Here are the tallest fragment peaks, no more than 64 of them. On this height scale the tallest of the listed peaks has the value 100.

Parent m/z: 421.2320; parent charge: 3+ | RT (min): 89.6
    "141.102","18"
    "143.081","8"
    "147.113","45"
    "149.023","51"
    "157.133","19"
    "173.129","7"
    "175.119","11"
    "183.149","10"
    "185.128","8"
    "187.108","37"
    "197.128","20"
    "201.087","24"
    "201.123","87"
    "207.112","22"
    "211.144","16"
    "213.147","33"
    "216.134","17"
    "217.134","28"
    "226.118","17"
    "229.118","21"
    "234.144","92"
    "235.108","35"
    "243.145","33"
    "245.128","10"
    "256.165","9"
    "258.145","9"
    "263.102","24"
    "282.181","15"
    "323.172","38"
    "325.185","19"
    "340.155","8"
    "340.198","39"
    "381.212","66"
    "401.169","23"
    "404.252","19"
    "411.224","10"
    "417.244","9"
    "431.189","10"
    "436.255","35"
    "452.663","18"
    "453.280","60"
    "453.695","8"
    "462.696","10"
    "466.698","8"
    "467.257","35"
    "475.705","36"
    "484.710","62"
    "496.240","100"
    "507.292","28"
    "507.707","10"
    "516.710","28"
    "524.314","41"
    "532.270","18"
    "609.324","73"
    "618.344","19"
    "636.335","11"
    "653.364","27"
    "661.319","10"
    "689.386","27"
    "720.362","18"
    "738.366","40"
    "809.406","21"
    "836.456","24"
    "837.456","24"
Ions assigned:
mz,ion
147.113,y(1)
234.144,y(2)
381.212,y(3)
496.240,y(4)
609.324,y(5)
738.366,y(6)
809.406,y(7)
243.145,b(2)
340.198,b(3)
453.280,b(4)
524.314,b(5)
653.364,b(6)
216.134,y(2)-H2O
720.362,y(6)-H2O
226.118,b(2)-NH3
323.172,b(3)-NH3
436.255,b(4)-NH3
507.292,b(5)-NH3
636.335,b(6)-NH3
157.133,LA-CO internal
183.149,PL-CO internal
185.128,LA internal
201.087,AE internal
201.123,LD-CO internal
207.112,FS-CO internal
211.144,PL internal
229.118,LD internal
235.108,FS internal
263.102,DF internal
282.181,PLA internal
325.185,NPL internal
411.224,PLAE internal
Best hit: KNPLAELDFSK
Reliability: secure
Close rivals: n/a
PTMs: none; Formula: C57H92N14O18; Error: +2.2 ppm; Explained intensity: 63%; Backbone bonds with an ion: 9 of 10; Organism: Bdellovibrio bacteriovorus; Neutral mass: 1260.674 Da

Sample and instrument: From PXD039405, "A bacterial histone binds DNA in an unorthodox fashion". Conditions of this sample: organism: Bdellovibrio bacteriovorus; material: cells; extract: whole cell extract; method: Q Exactive, HCD, 120 min gradient. The proteins were cleaved with trypsin. For these spectra the fragmentation method was HCD.